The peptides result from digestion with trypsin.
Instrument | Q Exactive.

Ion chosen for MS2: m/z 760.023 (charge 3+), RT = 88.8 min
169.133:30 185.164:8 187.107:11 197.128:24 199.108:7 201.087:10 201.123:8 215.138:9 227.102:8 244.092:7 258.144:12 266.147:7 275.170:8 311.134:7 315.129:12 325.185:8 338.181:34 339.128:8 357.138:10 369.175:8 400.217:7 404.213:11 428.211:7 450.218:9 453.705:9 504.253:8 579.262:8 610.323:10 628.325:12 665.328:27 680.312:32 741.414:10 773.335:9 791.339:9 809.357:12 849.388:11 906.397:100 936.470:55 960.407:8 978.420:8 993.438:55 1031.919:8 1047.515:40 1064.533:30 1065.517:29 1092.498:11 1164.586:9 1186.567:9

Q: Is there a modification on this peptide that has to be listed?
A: Modifications to report: none.

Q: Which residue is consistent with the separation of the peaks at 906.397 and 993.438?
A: Observed difference: 87.041. Matching residue: serine (S). Residue mass: 87.032.

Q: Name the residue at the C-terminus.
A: Lysine, symbol K.

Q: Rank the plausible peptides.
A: AAGDITVIENSDVSPETESSEK
Probability: 99%
Close rivals: nothing close

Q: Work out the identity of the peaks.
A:
906.397 → y(8)
993.438 → y(9)
680.312 → y(6)
197.128 → internal-IT-H2O
809.357 → y(7)
628.325 → b(7)
258.144 → y(2)-H2O
315.129 → b(4)
187.107 → internal-VS
1092.498 → y(10)
610.323 → b(7)-H2O
741.414 → b(8)
791.339 → y(7)-H2O
450.218 → y(4)
453.705 → y(8)²⁺
1186.567 → b(12)
215.138 → internal-IT
227.102 → internal-PE
579.262 → y(5)
201.123 → internal-TV
400.217 → a(5)
428.211 → b(5)
244.092 → internal-EN
199.108 → internal-PE-CO

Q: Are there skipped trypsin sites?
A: No site was missed.

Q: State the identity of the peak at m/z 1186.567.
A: m/z 1186.567 is b(12): the first 12 residues (AAGDITVIENSD), charge 1+.

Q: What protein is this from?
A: Kinectin 1 (KTN1, A0A1D5R536, Macaca mulatta), residues 1300 to 1321.

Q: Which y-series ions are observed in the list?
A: y4, y5, y6, y7, y8, y9 and y10.